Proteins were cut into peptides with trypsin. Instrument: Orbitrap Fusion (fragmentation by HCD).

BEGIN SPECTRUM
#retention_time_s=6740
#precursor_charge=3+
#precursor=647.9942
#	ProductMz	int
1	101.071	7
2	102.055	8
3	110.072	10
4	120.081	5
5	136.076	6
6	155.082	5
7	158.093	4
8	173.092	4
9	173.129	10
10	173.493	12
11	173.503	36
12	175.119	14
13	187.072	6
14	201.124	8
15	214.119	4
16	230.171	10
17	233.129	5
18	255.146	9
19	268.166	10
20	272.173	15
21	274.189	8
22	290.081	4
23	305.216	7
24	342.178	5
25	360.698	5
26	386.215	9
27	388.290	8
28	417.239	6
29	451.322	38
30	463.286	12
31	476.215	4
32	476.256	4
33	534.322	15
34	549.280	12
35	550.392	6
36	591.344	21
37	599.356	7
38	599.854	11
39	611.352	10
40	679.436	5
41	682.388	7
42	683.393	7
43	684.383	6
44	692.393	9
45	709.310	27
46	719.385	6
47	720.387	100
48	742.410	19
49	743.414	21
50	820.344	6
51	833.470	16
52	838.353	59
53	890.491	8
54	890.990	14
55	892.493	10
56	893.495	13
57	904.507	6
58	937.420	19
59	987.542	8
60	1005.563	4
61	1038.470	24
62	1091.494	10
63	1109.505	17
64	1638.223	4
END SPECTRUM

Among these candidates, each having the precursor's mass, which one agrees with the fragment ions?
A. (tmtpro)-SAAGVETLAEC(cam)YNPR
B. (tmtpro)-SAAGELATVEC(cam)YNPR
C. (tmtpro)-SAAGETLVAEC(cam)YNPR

B, i.e. (tmtpro)-SAAGELATVEC(cam)YNPR. The matched b and y ions number 9 for A, 16 for B and 10 for C.

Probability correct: 0.99
Fragment ions:
mz,ion
175.119,y1
272.173,y2
386.215,y3
549.280,y4
709.310,y5
838.353,y6
937.420,y7
1038.470,y8
1109.505,y9
463.286,b2
534.322,b3
591.344,b4
720.387,b5
833.470,b6
904.507,b7
1005.563,b8
158.093,y1-NH3
255.146,y2-NH3
820.344,y6-H2O
1091.494,y9-H2O
987.542,b8-H2O
692.393,a5
155.082,AT-H2O internal
173.092,AT internal
173.129,TV-CO internal
187.072,GE internal
201.124,TV internal
290.081,EC(cam) internal
102.055,immonium E
136.076,immonium Y
305.216,intact tag